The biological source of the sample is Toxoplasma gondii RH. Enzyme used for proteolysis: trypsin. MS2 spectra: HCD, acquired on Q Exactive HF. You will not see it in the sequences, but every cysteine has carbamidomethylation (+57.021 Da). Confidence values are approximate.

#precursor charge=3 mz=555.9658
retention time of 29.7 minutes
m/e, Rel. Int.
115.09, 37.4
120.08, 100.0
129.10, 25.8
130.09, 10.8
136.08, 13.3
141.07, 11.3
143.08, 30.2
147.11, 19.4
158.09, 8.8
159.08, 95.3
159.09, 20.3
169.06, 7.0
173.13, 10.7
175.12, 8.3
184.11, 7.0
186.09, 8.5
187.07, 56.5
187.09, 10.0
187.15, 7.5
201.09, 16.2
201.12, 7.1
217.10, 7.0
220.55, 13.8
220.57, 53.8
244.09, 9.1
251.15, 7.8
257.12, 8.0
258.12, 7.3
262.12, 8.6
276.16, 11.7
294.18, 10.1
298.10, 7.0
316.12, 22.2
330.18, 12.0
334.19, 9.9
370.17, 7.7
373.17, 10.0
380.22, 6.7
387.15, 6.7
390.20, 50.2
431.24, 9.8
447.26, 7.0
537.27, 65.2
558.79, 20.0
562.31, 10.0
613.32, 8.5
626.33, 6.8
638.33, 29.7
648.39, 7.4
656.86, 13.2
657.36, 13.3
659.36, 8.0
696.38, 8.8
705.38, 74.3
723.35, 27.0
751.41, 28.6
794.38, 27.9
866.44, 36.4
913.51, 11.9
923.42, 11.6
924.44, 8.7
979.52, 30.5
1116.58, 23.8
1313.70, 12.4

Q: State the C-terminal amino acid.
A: Arginine (R).

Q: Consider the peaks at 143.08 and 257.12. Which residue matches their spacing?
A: Gap 114.04: asparagine (N), residue mass 114.04.

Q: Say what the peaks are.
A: 175.12 is y1 +R, 537.27 is y5, 638.33 is y6 +T, 751.41 is y7 +I, 866.44 is y8 +D, 979.52 is y9 +L, 1116.58 is y10 +H, 558.79 is y10++, 656.86 is y12++ +PV, 705.38 is y13++ +P, 143.08 is b2 +AA, 257.12 is b3 +N, 158.09 is y1-NH3, 696.38 is y13-H2O++, 115.09 is a2, 141.07 is int. GT-H2O, 159.08 is int. GT, 186.09 is int. AN, 251.15 is int. HL, 294.18 is int. PPV, 334.19 is int. PVH, 431.24 is int. PPVH, 659.36 is int. PPVHLD, 120.08 is Imm-F, 657.36 is y12++ isotope

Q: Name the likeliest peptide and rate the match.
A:
  AANPPVHLDITFGTGR	strong, 90%